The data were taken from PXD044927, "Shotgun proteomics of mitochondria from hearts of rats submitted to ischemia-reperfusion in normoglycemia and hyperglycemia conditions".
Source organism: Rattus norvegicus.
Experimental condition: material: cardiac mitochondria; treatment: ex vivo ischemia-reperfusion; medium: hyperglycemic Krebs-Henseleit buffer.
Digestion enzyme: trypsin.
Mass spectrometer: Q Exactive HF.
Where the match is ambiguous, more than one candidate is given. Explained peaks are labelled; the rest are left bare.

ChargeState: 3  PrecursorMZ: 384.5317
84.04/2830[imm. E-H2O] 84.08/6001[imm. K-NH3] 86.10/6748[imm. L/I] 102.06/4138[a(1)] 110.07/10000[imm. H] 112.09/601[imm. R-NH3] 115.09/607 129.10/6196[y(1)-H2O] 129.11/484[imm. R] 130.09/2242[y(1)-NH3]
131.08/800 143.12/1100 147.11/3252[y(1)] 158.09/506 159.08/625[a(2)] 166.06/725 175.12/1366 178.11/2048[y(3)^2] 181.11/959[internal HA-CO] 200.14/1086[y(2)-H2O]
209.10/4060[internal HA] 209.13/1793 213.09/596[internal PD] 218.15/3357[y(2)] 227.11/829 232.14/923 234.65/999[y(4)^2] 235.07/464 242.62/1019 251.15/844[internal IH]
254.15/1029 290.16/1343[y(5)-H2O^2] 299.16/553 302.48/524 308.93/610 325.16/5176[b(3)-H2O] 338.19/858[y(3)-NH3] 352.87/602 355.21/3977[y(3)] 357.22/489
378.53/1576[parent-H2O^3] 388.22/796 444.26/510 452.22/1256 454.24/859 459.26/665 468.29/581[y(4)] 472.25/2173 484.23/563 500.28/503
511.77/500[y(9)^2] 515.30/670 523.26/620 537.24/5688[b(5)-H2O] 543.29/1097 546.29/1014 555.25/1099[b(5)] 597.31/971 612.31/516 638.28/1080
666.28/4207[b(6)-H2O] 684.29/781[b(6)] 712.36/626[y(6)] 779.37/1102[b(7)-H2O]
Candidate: EGRPDEIHAK
Est. probability: 0.99
Also possible: none close
Modifications: none | Elemental formula: C48H78N16O17 | Error: +0.2 ppm | Backbone bonds with an ion: 7 of 9 | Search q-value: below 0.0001 | Residues whose order the peaks leave open: G2-P4